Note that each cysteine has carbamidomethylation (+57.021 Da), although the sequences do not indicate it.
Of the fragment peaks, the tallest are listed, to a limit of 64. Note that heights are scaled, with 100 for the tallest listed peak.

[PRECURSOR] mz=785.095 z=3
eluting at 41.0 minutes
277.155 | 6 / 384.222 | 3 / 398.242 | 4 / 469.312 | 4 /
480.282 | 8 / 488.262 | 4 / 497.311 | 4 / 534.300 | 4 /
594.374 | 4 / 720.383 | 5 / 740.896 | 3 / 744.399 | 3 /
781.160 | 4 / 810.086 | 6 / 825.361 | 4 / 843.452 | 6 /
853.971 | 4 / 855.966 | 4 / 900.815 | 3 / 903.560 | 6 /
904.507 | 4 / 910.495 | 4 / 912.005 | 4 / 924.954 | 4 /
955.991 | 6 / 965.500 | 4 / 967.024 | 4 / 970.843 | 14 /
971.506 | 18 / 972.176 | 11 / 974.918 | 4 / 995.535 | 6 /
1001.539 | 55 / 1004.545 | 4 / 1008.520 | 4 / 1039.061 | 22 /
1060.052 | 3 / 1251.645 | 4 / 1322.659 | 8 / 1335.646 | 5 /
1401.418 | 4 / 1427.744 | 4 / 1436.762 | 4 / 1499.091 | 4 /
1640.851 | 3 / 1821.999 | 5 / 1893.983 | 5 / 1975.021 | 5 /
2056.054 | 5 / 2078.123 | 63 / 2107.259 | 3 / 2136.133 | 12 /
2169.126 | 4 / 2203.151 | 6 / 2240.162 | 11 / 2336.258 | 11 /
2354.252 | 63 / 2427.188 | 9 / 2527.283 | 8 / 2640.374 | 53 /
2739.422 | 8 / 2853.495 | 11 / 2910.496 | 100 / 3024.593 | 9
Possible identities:
  IYSGILNLSDITKDTPFSQIK, strong, 90%
Modifications: none
Molecular formula: C107H173N25O34
Calculated mass: 2352.2577 Da
Bonds covered: 5 of 20
Protein: Plasma kallikrein (KLKB1, P03952)
Organism: Homo sapiens
Measured neutral mass: 2352.263 Da
Order taken from the database: L6-K21
Peak identities: 910.495 y16(2+) | 967.024 y17(2+) | 995.535 y18(2+) | 1039.061 y19(2+) | 2240.162 y20 | 277.155 b2 | 534.300 b5 | 744.399 b7-17
Probable co-eluting peptide: LLGNVLVCVLAHHFGKEFTPPVQAAYQK (4+, m/z 784.92): 398.242 b4 | 497.311 b5 | 1001.539 y9 | 2136.133 b19 | 2169.126 y19 | 2527.283 y22 | 2640.374 y23 | 2853.495 y25 | 2910.496 y26

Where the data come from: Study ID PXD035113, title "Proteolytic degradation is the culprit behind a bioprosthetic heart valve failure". The sample analysed here came from Homo sapiens. Leaflet tissue homogenised in T-PER with protease inhibitors, acetone precipitation, urea, DTT/iodoacetamide, trypsin digestion, C18 ZipTip desalting; nanoUHPLC C18 (Bruker Fifteen column), timsTOF Pro DDA-PASEF, positive mode. Peptides were generated by digestion with trypsin.